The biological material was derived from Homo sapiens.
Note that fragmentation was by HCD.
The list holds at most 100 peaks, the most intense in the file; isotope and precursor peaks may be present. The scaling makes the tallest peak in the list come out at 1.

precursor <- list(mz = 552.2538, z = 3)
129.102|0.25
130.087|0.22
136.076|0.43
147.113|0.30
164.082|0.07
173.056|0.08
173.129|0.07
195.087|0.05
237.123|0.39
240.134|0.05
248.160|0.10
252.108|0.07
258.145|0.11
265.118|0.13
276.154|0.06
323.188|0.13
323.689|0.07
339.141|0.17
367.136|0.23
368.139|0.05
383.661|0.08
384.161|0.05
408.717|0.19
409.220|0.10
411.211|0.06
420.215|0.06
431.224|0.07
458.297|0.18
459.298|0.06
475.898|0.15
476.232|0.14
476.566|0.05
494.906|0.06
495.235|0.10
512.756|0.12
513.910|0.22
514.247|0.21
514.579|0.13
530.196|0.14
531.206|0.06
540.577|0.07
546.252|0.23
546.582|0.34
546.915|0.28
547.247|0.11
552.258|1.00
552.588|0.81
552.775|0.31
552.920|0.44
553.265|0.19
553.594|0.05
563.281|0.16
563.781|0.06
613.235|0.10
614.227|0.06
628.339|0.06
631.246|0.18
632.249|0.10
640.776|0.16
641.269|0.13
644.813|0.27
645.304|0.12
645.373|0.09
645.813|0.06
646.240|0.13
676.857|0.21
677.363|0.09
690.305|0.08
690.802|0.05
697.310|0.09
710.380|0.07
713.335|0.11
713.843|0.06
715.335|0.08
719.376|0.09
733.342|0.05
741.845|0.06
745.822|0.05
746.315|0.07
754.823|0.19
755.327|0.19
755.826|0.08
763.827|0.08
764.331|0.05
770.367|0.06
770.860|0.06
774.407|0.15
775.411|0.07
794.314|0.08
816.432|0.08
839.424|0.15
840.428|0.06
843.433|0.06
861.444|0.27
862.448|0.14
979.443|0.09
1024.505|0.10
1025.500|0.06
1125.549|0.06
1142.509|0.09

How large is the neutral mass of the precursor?
1653.740 Da, the result of (m/z minus 1.00728) times 3.

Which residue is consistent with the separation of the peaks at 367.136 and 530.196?
With a residue mass of 163.063, tyrosine (Y) matches the gap of 163.060.

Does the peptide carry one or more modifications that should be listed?
Yes, it carries deamidation on N1.

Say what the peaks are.
m/z 147.113: y1 +K
m/z 276.154: y2 +E
m/z 645.373: y5 +NRV
m/z 323.188: y5(2+)
m/z 774.407: y6 +E
m/z 861.444: y7 +S
m/z 431.224: y7(2+)
m/z 1024.505: y8 +Y
m/z 512.756: y8(2+)
m/z 1125.549: y9 +T
m/z 563.281: y9(2+)
m/z 644.813: y10(2+) +Y
m/z 713.335: y11(2+) +H
m/z 475.898: y11(3+)
m/z 741.845: y12(2+) +G
m/z 494.906: y12(3+)
m/z 770.367: y13(2+) +G
m/z 513.910: y13(3+)
m/z 173.056: b2 +N[+0.9840]G
m/z 367.136: b4 +GH
m/z 530.196: b5 +Y
m/z 631.246: b6 +T
m/z 794.314: b7 +Y
m/z 640.776: b11(2+)
m/z 690.305: b12(2+) +V
m/z 754.823: b13(2+) +E
m/z 129.102: y1-H2O
m/z 130.087: y1-NH3
m/z 258.145: y2-H2O
m/z 628.339: y5-NH3
m/z 843.433: y7-H2O
m/z 733.342: y12-NH3(2+)
m/z 613.235: b6-H2O
m/z 614.227: b6-NH3
m/z 745.822: b13-H2O(2+)
m/z 746.315: b13-NH3(2+)
m/z 339.141: a4
m/z 546.252: precursor-H2O(3+)
m/z 546.582: precursor-NH3(3+)
m/z 195.087: int GH
m/z 237.123: int YT-CO
m/z 252.108: int GGH
m/z 265.118: int YT
m/z 136.076: immonium Y
m/z 323.689: y5(2+) M+1
m/z 368.139: b4 M+1
m/z 476.232: y11(3+) M+1
m/z 476.566: y11(3+) M+2
m/z 514.247: y13(3+) M+1
m/z 514.579: y13(3+) M+2
m/z 546.915: precursor-NH3(3+) M+1
m/z 547.247: precursor-NH3(3+) M+2
m/z 563.781: y9(2+) M+1
m/z 632.249: b6 M+1
m/z 690.802: b12(2+) M+1
m/z 713.843: y11(2+) M+1
m/z 755.327: b13(2+) M+1
m/z 755.826: b13(2+) M+2
m/z 775.411: y6 M+1
m/z 862.448: y7 M+1
m/z 1025.500: y8 M+1

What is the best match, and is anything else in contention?
N[+0.9840]GGHYTYSENRVEK (99%)